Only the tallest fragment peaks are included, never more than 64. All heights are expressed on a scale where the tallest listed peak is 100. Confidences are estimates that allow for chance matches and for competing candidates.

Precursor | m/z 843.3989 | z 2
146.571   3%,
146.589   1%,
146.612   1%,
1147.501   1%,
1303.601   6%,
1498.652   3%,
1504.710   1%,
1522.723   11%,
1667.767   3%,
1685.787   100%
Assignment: GIPDRFSGSSSGAERY
Assignment confidence: uncertain
Other contenders: n/a
Assignments: y_11+ at 1147.501; y_12+ at 1303.601; b_15+ at 1504.710; y_14-NH3+ at 1498.652; precursor+ at 1685.787

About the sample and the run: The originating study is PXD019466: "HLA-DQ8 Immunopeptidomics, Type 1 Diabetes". The sample analysed here came from Homo sapiens. Recorded for this sample: material: B lymphoblastoid cells (EBV-transformed), HLA-DQ8 immunopurified peptides; extract: anti-HLA-DQ immunoaffinity, acid elution. Take into account that no protease digestion was applied to these peptides. Instrument = Orbitrap Fusion.